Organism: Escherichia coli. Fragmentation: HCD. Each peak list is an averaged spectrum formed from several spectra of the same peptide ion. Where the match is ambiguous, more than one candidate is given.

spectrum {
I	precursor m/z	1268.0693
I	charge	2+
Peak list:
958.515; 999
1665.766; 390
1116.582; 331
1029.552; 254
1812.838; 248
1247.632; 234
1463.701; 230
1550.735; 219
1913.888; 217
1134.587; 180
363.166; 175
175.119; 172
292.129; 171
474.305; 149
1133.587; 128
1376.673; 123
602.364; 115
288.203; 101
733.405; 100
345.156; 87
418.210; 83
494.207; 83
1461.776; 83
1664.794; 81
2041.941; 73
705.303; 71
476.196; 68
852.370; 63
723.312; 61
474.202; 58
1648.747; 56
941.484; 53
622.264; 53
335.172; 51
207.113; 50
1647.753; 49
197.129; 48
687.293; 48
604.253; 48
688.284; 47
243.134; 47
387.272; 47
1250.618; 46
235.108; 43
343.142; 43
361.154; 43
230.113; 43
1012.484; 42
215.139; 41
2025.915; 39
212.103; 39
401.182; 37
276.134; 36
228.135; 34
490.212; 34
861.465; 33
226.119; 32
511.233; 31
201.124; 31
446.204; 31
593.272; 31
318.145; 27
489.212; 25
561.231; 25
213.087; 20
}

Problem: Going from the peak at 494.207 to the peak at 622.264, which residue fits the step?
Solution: The interval measures 128.057 and matches glutamine (Q), residue mass 128.059.

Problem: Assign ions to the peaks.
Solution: [(175.119, "y(1)"), (207.113, "a(2)"), (212.103, "internal-QT-H2O"), (226.119, "internal-PQ"), (230.113, "internal-QT"), (235.108, "b(2)"), (276.134, "internal-FGA"), (288.203, "y(2)"), (292.129, "b(3)"), (335.172, "a(4)"), (343.142, "internal-MQT-H2O"), (345.156, "b(4)-H2O"), (361.154, "internal-MQT"), (363.166, "b(4)"), (387.272, "y(3)"), (446.204, "internal-MQSV"), (474.305, "y(4)"), (476.196, "b(5)-H2O"), (494.207, "b(5)"), (602.364, "y(5)"), (604.253, "b(6)-H2O"), (622.264, "b(6)"), (705.303, "b(7)-H2O"), (723.312, "b(7)"), (733.405, "y(6)"), (852.370, "b(8)-H2O"), (861.465, "y(7)"), (941.484, "y(8)-NH3"), (958.515, "y(8)"), (1029.552, "y(9)"), (1116.582, "y(10)"), (1247.632, "y(11)"), (1376.673, "y(12)"), (1463.701, "y(13)"), (1550.735, "y(14)"), (1647.753, "y(15)-H2O"), (1648.747, "y(15)-NH3"), (1665.766, "y(15)"), (1812.838, "y(16)"), (1913.888, "y(17)"), (2041.941, "y(18)")]

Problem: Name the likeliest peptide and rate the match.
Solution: {"SFGAMQTFN(deam)SSEMSAPQMQSVLR": 0.99}

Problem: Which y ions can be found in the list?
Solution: y1, y2, y3, y4, y5, y6, y7, y8, y9, y10, y11, y12, y13, y14, y15, y16, y17 and y18.

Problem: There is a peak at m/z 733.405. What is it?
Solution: m/z 733.405 corresponds to y(6), i.e. the last 6 residues (MQSVLR), charge 1+.

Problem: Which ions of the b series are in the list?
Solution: b2, b3, b4, b5, b6 and b7.

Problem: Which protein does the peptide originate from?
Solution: Galactitol 1-phosphate 5-dehydrogenase (gatD, P0A9S3), residues 203 to 225.